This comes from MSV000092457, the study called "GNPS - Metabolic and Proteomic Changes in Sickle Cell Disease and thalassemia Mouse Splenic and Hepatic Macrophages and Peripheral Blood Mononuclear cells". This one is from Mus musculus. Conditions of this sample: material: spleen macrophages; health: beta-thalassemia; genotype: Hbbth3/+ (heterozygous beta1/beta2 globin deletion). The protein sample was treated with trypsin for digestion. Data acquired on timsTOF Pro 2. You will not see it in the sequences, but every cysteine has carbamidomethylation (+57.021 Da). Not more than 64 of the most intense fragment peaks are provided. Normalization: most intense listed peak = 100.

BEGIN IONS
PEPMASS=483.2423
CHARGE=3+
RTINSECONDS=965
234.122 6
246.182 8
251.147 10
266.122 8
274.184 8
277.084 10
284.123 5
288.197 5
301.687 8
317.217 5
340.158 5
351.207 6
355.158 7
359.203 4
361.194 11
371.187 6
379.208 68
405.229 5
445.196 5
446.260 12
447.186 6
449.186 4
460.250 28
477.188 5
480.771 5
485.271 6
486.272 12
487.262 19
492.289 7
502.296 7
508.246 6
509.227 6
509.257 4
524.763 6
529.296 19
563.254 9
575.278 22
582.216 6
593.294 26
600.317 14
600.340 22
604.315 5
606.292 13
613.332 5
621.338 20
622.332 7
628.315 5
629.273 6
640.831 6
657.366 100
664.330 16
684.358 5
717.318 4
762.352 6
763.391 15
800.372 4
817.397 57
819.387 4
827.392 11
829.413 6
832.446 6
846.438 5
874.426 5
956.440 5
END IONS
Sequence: IHQIEYAM[Oxidation]EAVK
Probability: 0.99
Modified residues: oxidation on M8
Protein match: Proteasome subunit alpha type-1 (Psma1, Q9R1P4)
Location: 19-30
Species: Mus musculus
Observed mass: 1446.705 Da
Peak identities: 246.18 = y2, 251.15 = b2, 317.22 = y3, 351.21 = a3, 361.19 = b3-H2O, 379.21 = b3, 446.26 = y4, 492.29 = b4, 508.25 = int HQIE, 529.30 = y5-CH4SO, 575.28 = y5-H2O, 593.29 = y5, 604.32 = b5-NH3, 621.34 = b5, 664.33 = y6, 763.39 = y7-CH4SO, 827.39 = y7, 956.44 = y8